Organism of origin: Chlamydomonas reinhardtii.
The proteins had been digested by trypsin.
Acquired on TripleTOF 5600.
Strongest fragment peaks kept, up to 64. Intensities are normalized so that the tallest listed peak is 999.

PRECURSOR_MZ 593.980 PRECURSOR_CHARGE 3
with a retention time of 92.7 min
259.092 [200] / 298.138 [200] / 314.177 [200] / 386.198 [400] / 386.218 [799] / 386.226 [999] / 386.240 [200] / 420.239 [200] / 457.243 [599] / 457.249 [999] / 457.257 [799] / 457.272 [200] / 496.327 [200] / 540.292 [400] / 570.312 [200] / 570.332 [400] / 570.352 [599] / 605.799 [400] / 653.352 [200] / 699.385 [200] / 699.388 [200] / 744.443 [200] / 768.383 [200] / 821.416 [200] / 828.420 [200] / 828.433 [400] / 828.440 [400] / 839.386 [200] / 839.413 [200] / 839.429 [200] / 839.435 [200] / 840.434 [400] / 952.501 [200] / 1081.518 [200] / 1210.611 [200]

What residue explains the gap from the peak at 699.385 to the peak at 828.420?
Gap 129.035: glutamate (E), residue mass 129.043.

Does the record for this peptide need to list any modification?
No reportable modification.

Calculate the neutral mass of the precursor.
Multiplying (m/z − 1.00728) by 3 gives a neutral mass of 1778.918 Da.

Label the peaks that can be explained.
y3 +PNR 386.22 | y4 +A 457.25 | y5 +L 570.33 | y6 +E 699.39 | y7 +E 828.42 | b6 653.35 | b7 +D 768.38 | b8 +A 839.41 | b9 +I 952.50 | b8-H2O 821.42 | internal-PEA 298.14

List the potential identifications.
LPEALEDAIEELAPNR (confidence 0.99)

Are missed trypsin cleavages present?
None.

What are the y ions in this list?
y3, y4, y5, y6 and y7.

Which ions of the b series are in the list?
b6, b7, b8 and b9.